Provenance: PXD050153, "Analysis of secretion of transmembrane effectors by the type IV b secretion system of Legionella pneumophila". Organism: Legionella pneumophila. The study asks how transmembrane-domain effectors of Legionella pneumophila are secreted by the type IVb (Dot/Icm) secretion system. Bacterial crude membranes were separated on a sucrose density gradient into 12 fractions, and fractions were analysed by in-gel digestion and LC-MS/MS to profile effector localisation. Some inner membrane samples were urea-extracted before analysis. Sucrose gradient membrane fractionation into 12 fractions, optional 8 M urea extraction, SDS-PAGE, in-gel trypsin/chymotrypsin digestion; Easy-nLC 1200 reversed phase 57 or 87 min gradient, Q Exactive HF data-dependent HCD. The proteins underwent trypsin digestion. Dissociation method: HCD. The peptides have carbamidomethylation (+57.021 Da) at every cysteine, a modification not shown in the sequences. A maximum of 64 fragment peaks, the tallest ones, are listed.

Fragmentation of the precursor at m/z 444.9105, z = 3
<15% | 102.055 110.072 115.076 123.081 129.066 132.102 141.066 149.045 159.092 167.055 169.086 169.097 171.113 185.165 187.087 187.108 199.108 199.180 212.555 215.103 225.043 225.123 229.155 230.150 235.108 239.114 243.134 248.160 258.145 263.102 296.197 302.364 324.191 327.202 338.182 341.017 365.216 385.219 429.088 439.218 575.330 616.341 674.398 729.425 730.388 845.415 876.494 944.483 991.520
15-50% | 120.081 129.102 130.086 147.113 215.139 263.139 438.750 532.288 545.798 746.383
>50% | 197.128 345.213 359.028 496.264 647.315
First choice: ELVDFLRDPTK
Match probability: 99%
Modifications: none; Formula: C60H97N15O19; Monoisotopic mass: 1331.7085 Da; Explained intensity: 53%; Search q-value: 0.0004; Neutral mass: 1331.710 Da; Order not fixed by the main ion series: E1-L2, R7-D8
Peak labels:
| m/z | ion |
|---|---|
| 147.11 | y1+ |
| 248.16 | y2+ |
| 345.21 | y3+ |
| 616.34 | y5+ |
| 729.43 | y6+ |
| 365.22 | y6++ |
| 876.49 | y7+ |
| 438.75 | y7++ |
| 991.52 | y8+ |
| 496.26 | y8++ |
| 545.80 | y9++ |
| 243.13 | b2+ |
| 129.10 | y1-H2O+ |
| 130.09 | y1-NH3+ |
| 230.15 | y2-H2O+ |
| 327.20 | y3-H2O+ |
| 225.12 | b2-H2O+ |
| 324.19 | b3-H2O+ |
| 439.22 | b4-H2O+ |
| 102.06 | a1+ |
| 215.14 | a2+ |
| 171.11 | PT-CO internal |
| 187.11 | VD-CO internal |
| 199.11 | PT internal |
| 215.10 | VD internal |
| 235.11 | DF-CO internal |
| 263.10 | DF internal |
| 385.22 | LRD internal |
| 532.29 | DFLR internal |
| 120.08 | imm(F) |